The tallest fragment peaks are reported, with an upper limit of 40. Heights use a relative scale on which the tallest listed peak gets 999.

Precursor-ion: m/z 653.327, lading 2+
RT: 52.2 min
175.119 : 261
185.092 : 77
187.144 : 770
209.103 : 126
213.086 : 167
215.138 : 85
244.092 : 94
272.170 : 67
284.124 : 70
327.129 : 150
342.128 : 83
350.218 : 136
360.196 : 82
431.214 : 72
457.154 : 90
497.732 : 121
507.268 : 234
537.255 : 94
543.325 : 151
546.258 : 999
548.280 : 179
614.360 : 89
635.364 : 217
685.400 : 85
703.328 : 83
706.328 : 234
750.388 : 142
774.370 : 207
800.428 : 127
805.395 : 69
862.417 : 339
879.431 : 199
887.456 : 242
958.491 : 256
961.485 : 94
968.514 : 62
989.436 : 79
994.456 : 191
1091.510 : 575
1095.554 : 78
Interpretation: TIPDEDKFQGR 0.99
Share of listed intensity explained: 60%
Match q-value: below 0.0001
Protein: DUF4389 domain-containing protein (SPO0456, Q5LW86)
Protein positions: 2-12
Residues whose order the peaks leave open: T1-I2, Q9-G10
Explained peaks: 175.119 y1; 185.092 internal-PD-28; 187.144 a2; 213.086 internal-PD; 215.138 b2; 342.128 internal-PDE; 360.196 y3; 431.214 y7-18^2; 457.154 internal-PDED; 497.732 y8^2; 507.268 y4; 537.255 y9-18^2; 546.258 y9^2; 635.364 y5; 750.388 y6; 879.431 y7; 994.456 y8; 1091.510 y9
Probable second peptide in the scan: NREVM[Oxidation]GATNPADAAPGTIR (3+), giving 543.325 y5; 614.360 y6; 685.400 y7; 800.428 y8; 968.514 y10

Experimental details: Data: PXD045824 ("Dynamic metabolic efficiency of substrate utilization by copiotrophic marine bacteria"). Species listed for the study: Alteromonas macleodii and Ruegeria pomeroyi DSS-3. Conditions of this sample: strain: DSS-3; material: cells; medium: acetate. The proteins were cleaved with trypsin. Data were collected on Orbitrap Fusion.